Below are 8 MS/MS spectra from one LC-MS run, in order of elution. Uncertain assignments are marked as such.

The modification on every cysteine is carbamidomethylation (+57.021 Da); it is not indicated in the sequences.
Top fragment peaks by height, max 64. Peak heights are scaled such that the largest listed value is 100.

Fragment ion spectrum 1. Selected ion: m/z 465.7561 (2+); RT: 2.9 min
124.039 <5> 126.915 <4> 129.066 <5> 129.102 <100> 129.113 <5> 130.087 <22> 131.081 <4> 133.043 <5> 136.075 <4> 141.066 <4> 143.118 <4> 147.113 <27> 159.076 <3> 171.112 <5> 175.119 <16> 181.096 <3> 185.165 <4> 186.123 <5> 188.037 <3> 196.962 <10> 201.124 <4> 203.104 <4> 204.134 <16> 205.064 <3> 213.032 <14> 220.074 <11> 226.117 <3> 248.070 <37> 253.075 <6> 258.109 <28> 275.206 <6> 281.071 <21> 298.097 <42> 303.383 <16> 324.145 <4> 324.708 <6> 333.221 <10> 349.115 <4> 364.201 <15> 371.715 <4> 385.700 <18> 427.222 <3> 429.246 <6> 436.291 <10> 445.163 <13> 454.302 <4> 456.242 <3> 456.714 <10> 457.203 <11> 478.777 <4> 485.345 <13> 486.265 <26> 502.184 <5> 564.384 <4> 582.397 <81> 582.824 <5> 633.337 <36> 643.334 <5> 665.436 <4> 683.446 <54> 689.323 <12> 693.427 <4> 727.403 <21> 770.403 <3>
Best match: SCTPPIKK (highly likely, 85%); else something else (less likely, 15%)
Calculated mass: 929.5004 Da
Cleavages seen: 5 of 7
From protein: Hemicentin-1 (HMCN1, A0A2B4SVU9)
Order not fixed by the main ion series: S1-C2, P5-I6
Peak annotations: y1-H2O at 129.10 | y1-NH3 at 130.09 | imm C(cam) at 133.04 | y1 at 147.11 | a2 at 220.07 | b2 at 248.07 | y2 at 275.21 | y6-H2O 2+ at 333.22 | b3 at 349.12 | int. PPIK at 436.29 | y4 at 485.35 | y5 at 582.40 | y6-H2O at 665.44 | y6 at 683.45

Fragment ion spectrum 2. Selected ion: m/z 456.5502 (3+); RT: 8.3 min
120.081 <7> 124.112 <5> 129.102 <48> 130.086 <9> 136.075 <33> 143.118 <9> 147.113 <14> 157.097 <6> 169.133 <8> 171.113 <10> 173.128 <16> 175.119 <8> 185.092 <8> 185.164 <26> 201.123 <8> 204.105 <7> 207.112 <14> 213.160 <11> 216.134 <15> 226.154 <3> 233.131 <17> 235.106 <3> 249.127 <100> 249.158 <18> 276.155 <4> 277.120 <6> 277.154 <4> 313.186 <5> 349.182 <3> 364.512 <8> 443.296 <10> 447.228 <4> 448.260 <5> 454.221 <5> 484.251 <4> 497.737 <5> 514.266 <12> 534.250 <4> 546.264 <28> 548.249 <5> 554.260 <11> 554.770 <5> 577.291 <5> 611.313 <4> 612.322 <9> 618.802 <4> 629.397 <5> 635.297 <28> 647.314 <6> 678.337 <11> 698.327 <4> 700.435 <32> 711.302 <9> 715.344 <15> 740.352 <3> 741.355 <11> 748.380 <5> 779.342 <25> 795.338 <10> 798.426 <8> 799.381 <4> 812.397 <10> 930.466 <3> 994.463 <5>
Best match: no peptide assigned

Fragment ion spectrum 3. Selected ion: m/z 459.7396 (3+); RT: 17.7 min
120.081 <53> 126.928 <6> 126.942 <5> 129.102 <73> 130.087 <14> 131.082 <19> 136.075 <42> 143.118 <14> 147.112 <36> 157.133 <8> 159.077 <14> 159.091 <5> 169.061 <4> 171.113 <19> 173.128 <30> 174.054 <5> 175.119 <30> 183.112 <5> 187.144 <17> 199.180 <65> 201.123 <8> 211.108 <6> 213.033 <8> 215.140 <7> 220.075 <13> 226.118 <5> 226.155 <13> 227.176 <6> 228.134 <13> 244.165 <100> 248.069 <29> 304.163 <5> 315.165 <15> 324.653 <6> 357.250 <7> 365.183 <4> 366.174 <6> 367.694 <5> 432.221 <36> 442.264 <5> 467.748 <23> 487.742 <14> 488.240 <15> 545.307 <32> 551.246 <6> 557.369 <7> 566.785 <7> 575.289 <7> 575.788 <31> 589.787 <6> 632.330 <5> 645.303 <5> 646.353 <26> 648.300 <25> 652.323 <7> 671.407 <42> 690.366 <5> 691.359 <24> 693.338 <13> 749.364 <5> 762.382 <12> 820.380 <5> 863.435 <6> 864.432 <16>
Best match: no peptide assigned

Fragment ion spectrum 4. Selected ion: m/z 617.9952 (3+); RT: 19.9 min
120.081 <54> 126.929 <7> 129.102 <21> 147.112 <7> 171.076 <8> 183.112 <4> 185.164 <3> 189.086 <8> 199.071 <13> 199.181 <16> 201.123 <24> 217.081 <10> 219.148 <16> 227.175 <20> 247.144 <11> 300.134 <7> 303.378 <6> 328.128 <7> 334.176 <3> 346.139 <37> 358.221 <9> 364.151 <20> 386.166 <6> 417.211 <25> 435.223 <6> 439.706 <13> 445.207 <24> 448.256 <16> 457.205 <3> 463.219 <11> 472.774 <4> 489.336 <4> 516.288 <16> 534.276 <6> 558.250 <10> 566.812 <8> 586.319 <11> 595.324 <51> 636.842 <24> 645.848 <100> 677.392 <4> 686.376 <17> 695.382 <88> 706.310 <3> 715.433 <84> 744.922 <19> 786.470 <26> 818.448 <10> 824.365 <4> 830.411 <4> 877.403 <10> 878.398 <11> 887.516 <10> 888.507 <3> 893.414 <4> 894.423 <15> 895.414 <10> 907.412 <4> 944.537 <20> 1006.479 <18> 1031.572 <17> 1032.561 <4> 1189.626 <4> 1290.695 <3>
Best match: unassigned

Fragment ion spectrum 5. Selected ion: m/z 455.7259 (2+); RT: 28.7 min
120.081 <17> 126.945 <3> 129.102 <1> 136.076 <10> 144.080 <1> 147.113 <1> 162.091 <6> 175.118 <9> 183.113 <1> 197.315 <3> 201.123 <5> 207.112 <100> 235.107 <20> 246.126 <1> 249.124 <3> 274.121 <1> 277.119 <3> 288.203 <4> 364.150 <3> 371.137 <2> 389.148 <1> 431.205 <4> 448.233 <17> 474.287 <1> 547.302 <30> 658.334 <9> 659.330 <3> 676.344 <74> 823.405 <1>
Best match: SFEVCIR (highly likely, 95%)
Calculated mass: 909.4378 Da
Cleavages seen: 6 of 6
Order not fixed by the main ion series: none
Peak annotations: imm F at 120.08 | y1 at 175.12 | a2 at 207.11 | b2 at 235.11 | int. CI-CO at 246.13 | int. FE-CO at 249.12 | int. CI at 274.12 | int. FE at 277.12 | y2 at 288.20 | b3 at 364.15 | int. EVC-H2O at 371.14 | int. EVC at 389.15 | y3-NH3 at 431.21 | y3 at 448.23 | y4 at 547.30 | y5-H2O at 658.33 | y5 at 676.34 | y6 at 823.41

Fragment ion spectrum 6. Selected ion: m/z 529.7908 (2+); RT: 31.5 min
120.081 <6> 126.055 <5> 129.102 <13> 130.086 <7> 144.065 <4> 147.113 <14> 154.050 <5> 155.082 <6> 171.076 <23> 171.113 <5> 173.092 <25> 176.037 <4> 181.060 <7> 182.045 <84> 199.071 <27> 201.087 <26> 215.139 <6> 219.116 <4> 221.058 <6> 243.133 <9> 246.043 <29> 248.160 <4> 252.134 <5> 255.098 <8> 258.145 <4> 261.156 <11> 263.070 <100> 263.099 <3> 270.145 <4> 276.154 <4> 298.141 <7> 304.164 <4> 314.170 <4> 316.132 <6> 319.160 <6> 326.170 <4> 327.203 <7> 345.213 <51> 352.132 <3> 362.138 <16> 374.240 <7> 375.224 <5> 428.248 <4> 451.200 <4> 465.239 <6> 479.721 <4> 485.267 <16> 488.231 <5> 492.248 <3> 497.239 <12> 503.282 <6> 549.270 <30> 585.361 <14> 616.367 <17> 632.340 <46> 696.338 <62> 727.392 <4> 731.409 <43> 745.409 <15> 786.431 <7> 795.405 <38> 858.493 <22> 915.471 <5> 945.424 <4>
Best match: AELELEINK (almost certain, 99%)
Calculated mass: 1057.5655 Da
Cleavages seen: 7 of 8
From protein: Rootletin (CROCC, A0A2B4S4W2)
Order not fixed by the main ion series: A1-E2
Peak annotations: y1-H2O at 129.10 | y1-NH3 at 130.09 | y1 at 147.11 | a2 at 173.09 | b2 at 201.09 | y2 at 261.16 | b3 at 314.17 | y3 at 374.24 | y4-H2O at 485.27 | y4 at 503.28 | y5 at 616.37 | y6-H2O at 727.39 | y6 at 745.41 | y7 at 858.49

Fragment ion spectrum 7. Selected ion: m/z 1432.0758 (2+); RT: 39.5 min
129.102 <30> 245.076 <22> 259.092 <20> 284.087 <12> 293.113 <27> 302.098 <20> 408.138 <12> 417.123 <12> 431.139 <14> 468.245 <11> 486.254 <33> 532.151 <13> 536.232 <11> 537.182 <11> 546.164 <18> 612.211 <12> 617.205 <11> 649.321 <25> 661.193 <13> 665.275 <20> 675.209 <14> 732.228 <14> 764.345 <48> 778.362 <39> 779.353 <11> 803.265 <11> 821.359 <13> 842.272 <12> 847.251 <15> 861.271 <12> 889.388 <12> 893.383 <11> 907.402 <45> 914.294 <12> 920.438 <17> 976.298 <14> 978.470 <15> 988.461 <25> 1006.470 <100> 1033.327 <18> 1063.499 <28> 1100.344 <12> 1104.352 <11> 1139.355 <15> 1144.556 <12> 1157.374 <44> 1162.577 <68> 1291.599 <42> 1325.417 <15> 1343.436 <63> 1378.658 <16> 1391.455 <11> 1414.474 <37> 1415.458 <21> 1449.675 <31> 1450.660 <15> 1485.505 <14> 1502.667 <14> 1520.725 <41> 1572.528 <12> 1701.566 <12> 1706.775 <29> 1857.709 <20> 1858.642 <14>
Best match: no confident match

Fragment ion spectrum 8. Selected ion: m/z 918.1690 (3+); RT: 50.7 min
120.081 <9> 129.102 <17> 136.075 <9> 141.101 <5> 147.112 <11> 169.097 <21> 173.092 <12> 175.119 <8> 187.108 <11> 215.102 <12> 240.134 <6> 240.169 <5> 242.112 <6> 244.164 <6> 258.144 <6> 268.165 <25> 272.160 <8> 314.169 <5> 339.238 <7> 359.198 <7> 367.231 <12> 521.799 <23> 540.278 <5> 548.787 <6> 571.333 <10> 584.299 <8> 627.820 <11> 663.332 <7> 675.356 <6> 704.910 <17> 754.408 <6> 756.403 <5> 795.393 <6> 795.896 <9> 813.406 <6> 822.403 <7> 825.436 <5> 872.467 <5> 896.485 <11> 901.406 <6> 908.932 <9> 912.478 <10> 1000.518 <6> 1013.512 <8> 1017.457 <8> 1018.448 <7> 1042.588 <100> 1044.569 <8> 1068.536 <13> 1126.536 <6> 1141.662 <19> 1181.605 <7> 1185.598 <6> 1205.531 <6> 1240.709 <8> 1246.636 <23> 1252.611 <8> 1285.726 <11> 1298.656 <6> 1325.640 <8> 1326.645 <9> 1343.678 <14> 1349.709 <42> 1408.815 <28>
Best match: unknown

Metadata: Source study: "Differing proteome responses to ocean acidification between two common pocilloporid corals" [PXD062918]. Biological source: Stylophora pistillata. The study asks how two pocilloporid corals, Stylophora pistillata and Pocillopora damicornis, adjust their proteomes to ocean acidification. Colonies were kept for about two months in seawater at control (~480 ppm), moderate (~940 ppm) or high (~2800 ppm) pCO2, and whole-body tissue was analysed by label-free quantitative proteomics with three or more replicates per species and treatment. Tissue lysed in 5% SDS buffer with grinding and sonication, reduced (DTT), alkylated (IAA), ethanol-precipitated, digested with trypsin, C18 SPE desalted; label-free LC-MS/MS on Q Exactive HF (P. damicornis) and Orbitrap Fusion Lumos. Experimental condition: material: whole body tissue; treatment: seawater pCO2 ~940 ppm; time: 62 days; medium: seawater at 28 C; method: Q Exactive HF, label-free. Cleaved with trypsin. The fragmentation method was HCD.